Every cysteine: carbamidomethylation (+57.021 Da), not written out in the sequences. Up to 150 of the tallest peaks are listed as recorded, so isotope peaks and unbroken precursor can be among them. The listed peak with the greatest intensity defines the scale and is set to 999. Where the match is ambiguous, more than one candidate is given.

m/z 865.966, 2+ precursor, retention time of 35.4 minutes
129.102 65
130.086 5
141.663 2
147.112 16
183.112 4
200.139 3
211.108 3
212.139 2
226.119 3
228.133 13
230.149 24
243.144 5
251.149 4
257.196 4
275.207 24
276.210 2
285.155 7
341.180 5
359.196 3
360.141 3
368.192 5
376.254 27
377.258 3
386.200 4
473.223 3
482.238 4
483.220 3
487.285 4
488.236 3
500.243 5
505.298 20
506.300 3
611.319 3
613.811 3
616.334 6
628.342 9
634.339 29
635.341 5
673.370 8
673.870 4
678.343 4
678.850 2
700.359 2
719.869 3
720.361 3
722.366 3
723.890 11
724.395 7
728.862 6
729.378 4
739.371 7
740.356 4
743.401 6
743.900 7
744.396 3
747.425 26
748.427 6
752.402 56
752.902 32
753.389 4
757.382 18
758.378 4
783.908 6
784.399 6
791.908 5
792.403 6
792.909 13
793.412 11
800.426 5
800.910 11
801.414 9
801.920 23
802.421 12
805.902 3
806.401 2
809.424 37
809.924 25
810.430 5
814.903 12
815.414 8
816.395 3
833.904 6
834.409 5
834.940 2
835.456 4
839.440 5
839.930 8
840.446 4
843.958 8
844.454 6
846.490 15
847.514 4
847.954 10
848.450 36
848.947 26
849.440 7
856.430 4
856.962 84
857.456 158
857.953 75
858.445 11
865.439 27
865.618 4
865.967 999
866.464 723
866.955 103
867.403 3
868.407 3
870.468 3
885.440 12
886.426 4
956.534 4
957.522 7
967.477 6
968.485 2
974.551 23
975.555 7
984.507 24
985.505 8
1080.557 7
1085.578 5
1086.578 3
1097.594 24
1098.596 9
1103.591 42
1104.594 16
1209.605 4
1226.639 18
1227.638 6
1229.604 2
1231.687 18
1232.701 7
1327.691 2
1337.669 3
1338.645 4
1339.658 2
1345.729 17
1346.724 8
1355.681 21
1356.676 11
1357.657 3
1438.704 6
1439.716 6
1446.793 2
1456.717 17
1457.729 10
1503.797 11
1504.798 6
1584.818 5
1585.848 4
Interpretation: LNGTNKEQVIEETKK [firm, 99%]
Calculated mass: 1729.9210 Da | Share of listed intensity explained: 88% | Bond coverage: 14 of 14 | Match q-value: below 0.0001
Annotation:
y1 147.112
y2 275.207
y3 376.254
y4 505.298
y5 634.339
y6 747.425
y7 846.490
y8 974.551
y9 1103.591
y10 1231.687
y11 1345.729
y11 2+ 673.370
y12 2+ 723.890
y13 1503.797
y13 2+ 752.402
y14 2+ 809.424
b2 228.133
b3 285.155
b4 386.200
b5 500.243
b6 628.342
b7 757.382
b8 885.440
b9 984.507
b10 1097.594
b11 1226.639
b12 1355.681
b12 2+ 678.343
b13 1456.717
b13 2+ 728.862
b14 1584.818
b14 2+ 792.909
y1-H2O 129.102
y1-NH3 130.086
y2-H2O 257.196
y4-H2O 487.285
y5-H2O 616.334
y8-H2O 956.534
y8-NH3 957.522
y9-H2O 1085.578
y13-H2O 2+ 743.401
y14-H2O 2+ 800.426
y14-NH3 2+ 800.910
b2-NH3 211.108
b4-H2O 368.192
b5-H2O 482.238
b5-NH3 483.220
b6-NH3 611.319
b7-H2O 739.371
b7-NH3 740.356
b8-NH3 868.407
b9-NH3 967.477
b10-NH3 1080.557
b11-NH3 1209.605
b12-H2O 1337.669
b12-NH3 1338.645
b13-H2O 1438.704
b14-H2O 2+ 783.908
b14-NH3 2+ 784.399
a2 200.139
a12 1327.691
prec-H2O 2+ 856.962
prec-NH3 2+ 857.456
prec 2+ 865.967
TK-H2O internal 212.139
TK internal 230.149
NK internal 243.144
EET internal 360.141
IEET internal 473.223
EETK internal 488.236
y2 isotope 276.210
y3 isotope 377.258
y4 isotope 506.300
y5 isotope 635.341
y11 2+ isotope 673.870
b12 2+ isotope 678.850
y12 2+ isotope 724.395
y13-H2O 2+ isotope 743.900
y13-H2O 2+ 2nd isotope 744.396
y6 isotope 748.427
y13 2+ isotope 752.902
b14 2+ isotope 793.412
y14-NH3 2+ isotope 801.414
y14 2+ isotope 809.924
y14 2+ 2nd isotope 810.430
prec-NH3 2+ isotope 857.953
prec 2+ isotope 866.464
b9-NH3 isotope 968.485
y8 isotope 975.555
b9 isotope 985.505
y9-H2O isotope 1086.578
b10 isotope 1098.596
y9 isotope 1104.594
b11 isotope 1227.638
b12-NH3 isotope 1339.658
y11 isotope 1346.724
b12 isotope 1356.676
b13-H2O isotope 1439.716
b13 isotope 1457.729
y13 isotope 1504.798

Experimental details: Proteolytic enzyme: trypsin. Mass spectrometer Orbitrap Exploris 480, fragmentation HCD.